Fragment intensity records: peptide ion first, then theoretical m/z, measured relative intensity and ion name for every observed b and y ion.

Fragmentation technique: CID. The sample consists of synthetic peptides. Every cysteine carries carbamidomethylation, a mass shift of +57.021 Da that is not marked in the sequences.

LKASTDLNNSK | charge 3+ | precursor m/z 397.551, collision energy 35
mz 121.597 intensity 4 = b2²⁺
mz 147.113 intensity 10 = y1
mz 157.115 intensity 5 = b3²⁺
mz 231.619 intensity 54 = y4²⁺
mz 234.145 intensity 67 = y2
mz 242.186 intensity 143 = b2
mz 251.155 intensity 82 = b5²⁺
mz 288.161 intensity 377 = y5²⁺
mz 308.669 intensity 638 = b6²⁺
mz 313.223 intensity 13 = b3
mz 345.674 intensity 125 = y6²⁺
mz 348.188 intensity 219 = y3
mz 365.211 intensity 272 = b7²⁺
mz 396.198 intensity 2 = y7²⁺
mz 400.255 intensity 8 = b4
mz 422.232 intensity 39 = b8²⁺
mz 439.714 intensity 9 = y8²⁺
mz 462.231 intensity 1000 = y4
mz 475.233 intensity 108 = y9²⁺
mz 479.254 intensity 48 = b9²⁺
mz 501.303 intensity 88 = b5
mz 539.280 intensity 300 = y10²⁺
mz 575.315 intensity 441 = y5
mz 616.330 intensity 444 = b6
mz 690.342 intensity 103 = y6
mz 729.414 intensity 38 = b7
mz 791.389 intensity 12 = y7
mz 843.457 intensity 2 = b8
mz 949.458 intensity 2 = y9

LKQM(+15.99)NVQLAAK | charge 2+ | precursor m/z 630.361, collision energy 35
mz 218.150 intensity 117 = y2
mz 242.186 intensity 321 = b2
mz 289.187 intensity 210 = y3
mz 315.203 intensity 7 = y6²⁺
mz 316.165 intensity 1 = b5²⁺
mz 365.699 intensity 4 = b6²⁺
mz 370.245 intensity 180 = b3
mz 372.224 intensity 36 = y7²⁺
mz 402.271 intensity 243 = y4
mz 429.729 intensity 13 = b7²⁺
mz 445.742 intensity 26 = y8²⁺
mz 486.271 intensity 24 = b8²⁺
mz 509.771 intensity 372 = y9²⁺
mz 517.280 intensity 67 = b4
mz 521.789 intensity 58 = b9²⁺
mz 530.330 intensity 317 = y5
mz 557.308 intensity 54 = b10²⁺
mz 573.819 intensity 336 = y10²⁺
mz 730.392 intensity 146 = b6
mz 743.441 intensity 253 = y7
mz 858.450 intensity 145 = b7
mz 890.476 intensity 431 = y8
mz 971.534 intensity 166 = b8
mz 1018.535 intensity 1000 = y9
mz 1042.571 intensity 274 = b9
mz 1113.609 intensity 273 = b10
mz 1146.630 intensity 4 = y10

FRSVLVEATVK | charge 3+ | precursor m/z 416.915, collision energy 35
mz 147.113 intensity 75 = y1
mz 152.592 intensity 1 = b2²⁺
mz 174.118 intensity 5 = y3²⁺
mz 196.108 intensity 3 = b3²⁺
mz 209.637 intensity 15 = y4²⁺
mz 245.642 intensity 34 = b4²⁺
mz 246.181 intensity 67 = y2
mz 274.158 intensity 111 = y5²⁺
mz 302.184 intensity 491 = b5²⁺
mz 304.177 intensity 25 = b2
mz 323.692 intensity 592 = y6²⁺
mz 347.229 intensity 104 = y3
mz 351.719 intensity 920 = b6²⁺
mz 380.234 intensity 177 = y7²⁺
mz 391.209 intensity 34 = b3
mz 451.758 intensity 111 = b8²⁺
mz 473.284 intensity 11 = y9²⁺
mz 490.277 intensity 389 = b4
mz 502.282 intensity 61 = b9²⁺
mz 547.309 intensity 1000 = y5
mz 551.335 intensity 31 = y10²⁺
mz 551.816 intensity 31 = b10²⁺
mz 603.361 intensity 588 = b5
mz 646.377 intensity 567 = y6
mz 702.430 intensity 143 = b6
mz 759.461 intensity 30 = y7
mz 831.472 intensity 6 = b7
mz 902.509 intensity 2 = b8
mz 1003.557 intensity 2 = b9